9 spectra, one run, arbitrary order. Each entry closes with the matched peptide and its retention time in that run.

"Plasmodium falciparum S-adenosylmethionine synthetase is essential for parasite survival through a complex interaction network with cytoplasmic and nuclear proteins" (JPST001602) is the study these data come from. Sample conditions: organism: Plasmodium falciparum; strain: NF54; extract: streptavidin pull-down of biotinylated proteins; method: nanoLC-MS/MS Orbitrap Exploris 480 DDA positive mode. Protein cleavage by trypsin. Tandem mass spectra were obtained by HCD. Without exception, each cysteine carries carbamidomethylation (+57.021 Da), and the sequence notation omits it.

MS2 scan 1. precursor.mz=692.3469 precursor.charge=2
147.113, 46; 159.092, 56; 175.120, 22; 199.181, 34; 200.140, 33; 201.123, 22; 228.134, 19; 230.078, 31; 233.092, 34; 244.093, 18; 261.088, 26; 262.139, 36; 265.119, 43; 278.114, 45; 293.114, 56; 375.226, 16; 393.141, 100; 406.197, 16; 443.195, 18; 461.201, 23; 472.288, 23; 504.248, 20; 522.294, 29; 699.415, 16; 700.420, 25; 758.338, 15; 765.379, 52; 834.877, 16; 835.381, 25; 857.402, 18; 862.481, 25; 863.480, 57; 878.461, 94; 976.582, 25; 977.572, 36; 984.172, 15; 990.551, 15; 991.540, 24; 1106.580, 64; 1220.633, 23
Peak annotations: 147.11 (y(1)), 262.14 (y(2)), 375.23 (y(3)), 522.29 (y(4)), 765.38 (y(6)), 878.46 (y(7)), 991.54 (y(8)), 1106.58 (y(9)), 1220.63 (y(10)), 278.11 (b(2)), 393.14 (b(3)), 261.09 (b(2)-NH3), 200.14 (internal LN-CO), 228.13 (internal LN), 230.08 (internal ND), 244.09 (internal NE), 504.25 (internal LNEF)
Interpretation: YNDILNEFIDK, 99%
Looks chimeric with: EYLIYNIPSLR/2 at m/z 690.88, with 175.12 (y(1)), 293.11 (b(2)), 406.20 (b(3)), 472.29 (y(4)), 699.42 (y(6)), 862.48 (y(7))
RT: 36.4 min

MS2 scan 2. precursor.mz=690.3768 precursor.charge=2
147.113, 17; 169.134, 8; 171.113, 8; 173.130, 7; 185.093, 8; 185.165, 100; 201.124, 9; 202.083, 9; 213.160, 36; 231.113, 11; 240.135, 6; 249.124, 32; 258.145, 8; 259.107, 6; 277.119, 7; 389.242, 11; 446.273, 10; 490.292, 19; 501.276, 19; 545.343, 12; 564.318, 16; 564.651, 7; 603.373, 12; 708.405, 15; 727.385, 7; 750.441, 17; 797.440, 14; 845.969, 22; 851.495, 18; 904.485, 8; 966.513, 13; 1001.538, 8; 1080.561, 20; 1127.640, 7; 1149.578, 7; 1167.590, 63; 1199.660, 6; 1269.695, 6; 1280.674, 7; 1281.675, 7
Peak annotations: 147.11 (y(1)), 389.24 (y(3)), 490.29 (y(4)), 603.37 (y(5)), 750.44 (y(6)), 851.50 (y(7)), 966.51 (y(8)), 1080.56 (y(9)), 1167.59 (y(10)), 1280.67 (y(11)), 213.16 (b(2)), 258.15 (y(2)-H2O), 1149.58 (y(10)-H2O), 185.17 (a(2)), 173.13 (internal LS-CO), 201.12 (internal LS), 202.08 (internal SN), 231.11 (internal TF-H2O), 249.12 (internal TF), 1281.68 (y(11) iso1)
Interpretation: VLSNDTFLTLEK, 99%
RT: 32.2 min

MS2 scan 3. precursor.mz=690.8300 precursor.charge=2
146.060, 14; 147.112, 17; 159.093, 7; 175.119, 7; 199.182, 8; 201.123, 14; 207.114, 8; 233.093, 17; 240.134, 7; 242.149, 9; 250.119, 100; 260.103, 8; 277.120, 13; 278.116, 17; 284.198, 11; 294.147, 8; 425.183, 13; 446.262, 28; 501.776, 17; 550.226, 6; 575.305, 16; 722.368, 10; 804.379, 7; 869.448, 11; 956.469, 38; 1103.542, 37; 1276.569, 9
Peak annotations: 147.11 (y(1)), 446.26 (y(4)), 575.31 (y(5)), 722.37 (y(6)), 869.45 (y(7)), 956.47 (y(8)), 1103.54 (y(9)), 278.12 (b(2)), 425.18 (b(3)), 260.10 (b(2)-H2O), 250.12 (a(2)), 277.12 (internal FE)
Interpretation: NYFSFFEGLEK, 99%
RT: 40.1 min

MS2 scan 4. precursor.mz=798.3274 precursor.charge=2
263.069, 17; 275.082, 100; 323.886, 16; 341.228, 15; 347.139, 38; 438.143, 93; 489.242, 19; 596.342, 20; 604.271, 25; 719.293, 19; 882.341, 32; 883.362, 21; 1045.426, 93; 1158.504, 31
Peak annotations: 489.24 (y(4)), 604.27 (y(5)), 719.29 (y(6)), 882.34 (y(7)), 1045.43 (y(8)), 1158.50 (y(9)), 275.08 (b(2)), 438.14 (b(3))
Interpretation: NCYIYYDDNNNK, 99%
RT: 21.3 min

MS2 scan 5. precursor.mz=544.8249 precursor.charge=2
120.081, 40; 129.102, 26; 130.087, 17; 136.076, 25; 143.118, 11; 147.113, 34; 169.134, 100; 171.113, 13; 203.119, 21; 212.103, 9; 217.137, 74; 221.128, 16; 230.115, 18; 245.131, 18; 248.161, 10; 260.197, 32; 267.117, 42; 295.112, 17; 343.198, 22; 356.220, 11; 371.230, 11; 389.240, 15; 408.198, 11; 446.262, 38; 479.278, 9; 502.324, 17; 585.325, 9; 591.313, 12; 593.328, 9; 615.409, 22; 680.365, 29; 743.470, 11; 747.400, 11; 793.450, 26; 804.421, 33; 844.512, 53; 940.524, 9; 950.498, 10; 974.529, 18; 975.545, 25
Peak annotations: 147.11 (y(1)), 260.20 (y(2)), 389.24 (y(3)), 502.32 (y(4)), 615.41 (y(5)), 743.47 (y(6)), 844.51 (y(7)), 975.55 (y(8)), 245.13 (b(2)), 129.10 (y(1)-H2O), 130.09 (y(1)-NH3), 371.23 (y(3)-H2O), 479.28 (y(8)-H2O^2+), 217.14 (a(2)), 343.20 (internal TQL), 356.22 (internal LIE)
Interpretation: LMTQLIELK, 99%
RT: 33.6 min

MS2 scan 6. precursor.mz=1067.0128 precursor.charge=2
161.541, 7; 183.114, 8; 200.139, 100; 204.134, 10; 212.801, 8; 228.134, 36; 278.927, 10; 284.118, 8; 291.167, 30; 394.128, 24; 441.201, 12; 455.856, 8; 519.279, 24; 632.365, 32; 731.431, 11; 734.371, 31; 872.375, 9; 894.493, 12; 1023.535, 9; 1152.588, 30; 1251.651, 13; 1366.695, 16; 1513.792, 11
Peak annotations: 204.13 (y(2)), 291.17 (y(3)), 519.28 (y(5)), 632.37 (y(6)), 731.43 (y(7)), 894.49 (y(8)), 1023.54 (y(9)), 1152.59 (y(10)), 1251.65 (y(11)), 228.13 (b(2)), 200.14 (a(2)), 394.13 (internal YDD)
Interpretation: NIYDDFNVEEYVLEVSGK, 99%
RT: 42.8 min

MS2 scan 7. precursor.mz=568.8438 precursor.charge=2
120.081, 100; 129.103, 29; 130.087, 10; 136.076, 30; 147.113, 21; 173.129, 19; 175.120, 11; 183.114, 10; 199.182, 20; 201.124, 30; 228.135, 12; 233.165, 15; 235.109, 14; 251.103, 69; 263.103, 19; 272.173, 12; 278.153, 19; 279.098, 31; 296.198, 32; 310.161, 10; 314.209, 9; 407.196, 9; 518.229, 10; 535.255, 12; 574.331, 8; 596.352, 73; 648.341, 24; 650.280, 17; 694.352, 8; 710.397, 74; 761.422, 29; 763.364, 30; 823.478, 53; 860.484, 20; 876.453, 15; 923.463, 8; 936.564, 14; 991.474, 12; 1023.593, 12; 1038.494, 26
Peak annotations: 175.12 (y(1)), 272.17 (y(2)), 596.35 (y(5)), 710.40 (y(6)), 823.48 (y(7)), 936.56 (y(8)), 1023.59 (y(9)), 201.12 (b(2)), 314.21 (b(3)), 183.11 (b(2)-H2O), 296.20 (b(3)-H2O), 173.13 (a(2))
Interpretation: LSIINPNLPR, 99%
Looks chimeric with: FDILDQEMK/2 at m/z 569.78, with 147.11 (y(1)), 263.10 (b(2)), 278.15 (y(2)), 407.20 (y(3)), 535.26 (y(4)), 650.28 (y(5)), 763.36 (y(6)), 876.45 (y(7)), 991.47 (y(8))
RT: 30.8 min

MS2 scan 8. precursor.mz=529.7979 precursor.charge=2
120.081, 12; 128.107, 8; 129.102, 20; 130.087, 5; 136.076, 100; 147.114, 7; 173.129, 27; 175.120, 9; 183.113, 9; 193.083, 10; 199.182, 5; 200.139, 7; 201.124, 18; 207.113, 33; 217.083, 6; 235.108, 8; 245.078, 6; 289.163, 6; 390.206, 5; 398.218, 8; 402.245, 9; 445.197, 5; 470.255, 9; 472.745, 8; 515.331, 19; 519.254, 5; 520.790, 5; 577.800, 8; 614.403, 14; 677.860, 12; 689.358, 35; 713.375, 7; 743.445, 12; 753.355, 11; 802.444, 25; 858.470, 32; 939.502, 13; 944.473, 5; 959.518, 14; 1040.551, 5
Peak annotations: 175.12 (y(1)), 289.16 (y(2)), 402.25 (y(3)), 515.33 (y(4)), 614.40 (y(5)), 743.45 (y(6)), 858.47 (y(7)), 959.52 (y(8)), 201.12 (b(2)), 445.20 (b(4)), 183.11 (b(2)-H2O), 173.13 (a(2)), 520.79 (p-H2O^2+)
Interpretation: VTDEVLLNR, 99%
Looks chimeric with: YASINTHLGIEQSR/3 at m/z 530.28, with 235.11 (b(2)), 519.25 (y(4)), 689.36 (y(6)), 802.44 (y(7)), 939.50 (y(8)), 1040.55 (y(9))
RT: 23.8 min

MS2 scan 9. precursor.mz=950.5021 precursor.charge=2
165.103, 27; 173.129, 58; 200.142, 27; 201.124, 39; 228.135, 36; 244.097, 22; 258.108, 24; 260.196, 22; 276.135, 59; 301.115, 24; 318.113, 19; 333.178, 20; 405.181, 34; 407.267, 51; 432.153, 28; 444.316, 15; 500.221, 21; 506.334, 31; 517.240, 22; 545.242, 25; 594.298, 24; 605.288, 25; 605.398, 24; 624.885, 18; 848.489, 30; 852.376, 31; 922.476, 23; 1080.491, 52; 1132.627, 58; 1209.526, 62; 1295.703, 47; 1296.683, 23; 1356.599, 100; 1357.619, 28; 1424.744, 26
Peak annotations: 260.20 (y(2)), 407.27 (y(3)), 506.33 (y(4)), 605.40 (y(5)), 848.49 (y(7)), 1132.63 (y(10)), 1295.70 (y(11)), 1424.74 (y(12)), 201.12 (b(2)), 605.29 (b(5)), 173.13 (a(2))
Interpretation: SIFQEYGNIQDVVFIK, 99%
Looks chimeric with: MGENIFEEVEENFGEK/2 at m/z 950.92, with 318.11 (b(3)), 333.18 (y(3)), 432.15 (b(4)), 545.24 (b(5)), 852.38 (y(7)), 1080.49 (y(9)), 1209.53 (y(10)), 1356.60 (y(11))
RT: 41.0 min